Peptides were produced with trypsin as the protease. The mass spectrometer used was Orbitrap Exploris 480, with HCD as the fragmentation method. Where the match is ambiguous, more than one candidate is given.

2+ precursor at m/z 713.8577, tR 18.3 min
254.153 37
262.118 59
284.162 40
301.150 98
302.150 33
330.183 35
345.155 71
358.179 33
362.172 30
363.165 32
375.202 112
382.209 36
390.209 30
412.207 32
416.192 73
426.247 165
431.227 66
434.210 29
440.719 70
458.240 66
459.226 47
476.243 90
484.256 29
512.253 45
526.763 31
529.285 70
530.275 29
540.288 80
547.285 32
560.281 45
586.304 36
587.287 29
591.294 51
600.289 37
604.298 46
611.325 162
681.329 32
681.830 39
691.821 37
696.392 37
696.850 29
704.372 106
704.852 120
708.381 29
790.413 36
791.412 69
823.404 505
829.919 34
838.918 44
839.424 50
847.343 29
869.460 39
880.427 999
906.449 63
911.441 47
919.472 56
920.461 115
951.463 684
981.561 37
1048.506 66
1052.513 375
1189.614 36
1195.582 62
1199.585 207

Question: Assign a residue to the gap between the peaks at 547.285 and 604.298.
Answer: The interval measures 57.013 and matches glycine (G), residue mass 57.021.

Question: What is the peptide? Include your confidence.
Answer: LNFTAGPDANPGPR
P(correct): 0.99

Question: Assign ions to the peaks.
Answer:
* 262.118 = internal NF
* 345.155 = internal NFT-H2O
* 358.179 = b(3)-NH3
* 363.165 = internal NFT
* 375.202 = b(3)
* 412.207 = y(8)++
* 426.247 = y(4)
* 440.719 = y(9)++
* 458.240 = b(4)-H2O
* 459.226 = b(4)-NH3
* 476.243 = b(4)
* 526.763 = y(11)++
* 529.285 = b(5)-H2O
* 540.288 = y(5)
* 547.285 = b(5)
* 586.304 = b(6)-H2O
* 587.287 = b(6)-NH3
* 591.294 = y(12)-H2O++
* 600.289 = y(12)++
* 604.298 = b(6)
* 611.325 = y(6)
* 704.852 = precursor-H2O++
* 823.404 = y(8)
* 880.427 = y(9)
* 951.463 = y(10)
* 1052.513 = y(11)
* 1199.585 = y(12)